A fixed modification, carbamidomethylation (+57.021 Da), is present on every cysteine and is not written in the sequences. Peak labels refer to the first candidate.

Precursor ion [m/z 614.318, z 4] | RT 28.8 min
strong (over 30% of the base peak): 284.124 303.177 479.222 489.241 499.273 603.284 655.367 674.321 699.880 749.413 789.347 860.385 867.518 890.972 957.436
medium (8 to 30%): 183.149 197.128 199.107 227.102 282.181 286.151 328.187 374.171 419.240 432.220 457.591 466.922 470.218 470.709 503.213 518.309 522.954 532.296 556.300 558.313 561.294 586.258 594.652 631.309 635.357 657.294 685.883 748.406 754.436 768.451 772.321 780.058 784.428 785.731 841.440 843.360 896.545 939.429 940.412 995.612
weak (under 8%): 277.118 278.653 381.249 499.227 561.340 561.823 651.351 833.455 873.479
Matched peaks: 303.177: y2 | 432.220: y3 | 489.241: y4 | 603.284: y5 | 674.321: y6 | 789.347: y7 | 860.385: y8 | 957.436: y9 | 479.222: y9²⁺ | 785.731: y21³⁺ | 197.128: b2 | 381.249: b4 | 518.309: b5 | 655.367: b6 | 328.187: b6²⁺ | 754.436: b7 | 867.518: b8 | 995.612: b9 | 749.413: b13²⁺ | 532.296: b14³⁺ | 833.455: b15²⁺ | 890.972: b16²⁺ | 286.151: y2-NH3 | 586.258: y5-NH3 | 657.294: y6-NH3 | 772.321: y7-NH3 | 843.360: y8-NH3 | 939.429: y9-H2O | 940.412: y9-NH3 | 470.218: y9-H2O²⁺ | 470.709: y9-NH3²⁺ | 199.107: int. PE-CO | 227.102: int. PE | 277.118: int. EF | 282.181: int. PIA | 284.124: int. PAD | 374.171: int. PEF | 419.240: int. PIAH | 503.213: int. PEFE | 556.300: int. PIAHH
Possible sequences:
- VPIAHHVIKPEFEPADANGEQR [99%]
Modified residues: none | Chemical formula: C109H168N32O33 | Share of listed intensity explained: 76% | Observed mass: 2453.243 Da | Order not fixed by the main ion series: I3-A4, P10-E13, Q21-R22

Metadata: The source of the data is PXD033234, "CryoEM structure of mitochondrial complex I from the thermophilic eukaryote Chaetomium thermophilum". Sample species: Thermochaetoides thermophila. The digestion used trypsin. Instrument: Orbitrap Fusion Lumos (fragmentation by HCD).